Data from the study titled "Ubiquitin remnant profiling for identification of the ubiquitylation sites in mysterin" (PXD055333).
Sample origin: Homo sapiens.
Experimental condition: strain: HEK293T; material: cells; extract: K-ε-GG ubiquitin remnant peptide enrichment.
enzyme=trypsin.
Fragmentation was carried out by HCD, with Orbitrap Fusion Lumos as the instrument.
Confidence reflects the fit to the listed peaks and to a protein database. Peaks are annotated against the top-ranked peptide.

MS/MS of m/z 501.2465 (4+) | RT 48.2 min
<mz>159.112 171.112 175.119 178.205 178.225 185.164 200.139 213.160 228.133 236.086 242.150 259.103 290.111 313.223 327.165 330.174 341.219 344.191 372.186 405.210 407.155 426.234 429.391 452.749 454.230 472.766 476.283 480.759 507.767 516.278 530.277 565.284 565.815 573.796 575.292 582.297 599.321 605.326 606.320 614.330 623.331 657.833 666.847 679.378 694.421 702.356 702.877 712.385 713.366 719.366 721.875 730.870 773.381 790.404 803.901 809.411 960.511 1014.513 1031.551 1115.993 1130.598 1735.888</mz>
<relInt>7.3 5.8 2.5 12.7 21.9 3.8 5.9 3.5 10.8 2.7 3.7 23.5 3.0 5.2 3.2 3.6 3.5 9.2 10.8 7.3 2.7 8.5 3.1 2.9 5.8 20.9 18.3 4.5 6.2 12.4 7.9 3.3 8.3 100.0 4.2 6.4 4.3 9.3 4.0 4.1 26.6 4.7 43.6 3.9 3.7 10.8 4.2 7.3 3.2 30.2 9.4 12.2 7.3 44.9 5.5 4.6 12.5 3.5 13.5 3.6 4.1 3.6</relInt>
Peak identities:
- y1, 175.119
- y6^2, 472.766
- y7^2, 530.277
- y8^2, 573.796
- y9^2, 623.331
- y10^2, 666.847
- y11^2, 702.356
- y12^2, 730.870
- y8-NH3^2, 565.284
- y9-H2O^2, 614.330
- y10-H2O^2, 657.833
- y12-H2O^2, 721.875
- y13-NH3^2, 803.901
- b3-H2O, 290.111
Match: YSGAYGASVSDEELK[GG]RR
Confidence: confident
Close rivals: none found
PTMs: a diglycine remnant of ubiquitin on K15
Elemental formula: C84H132N26O31
Share of listed intensity explained: 39%
Cleavages seen: 8 of 16
From protein: MICOS complex subunit MIC19 (CHCHD3, Q9NX63)
Position in protein: 49-65
Neutral mass: 2000.957 Da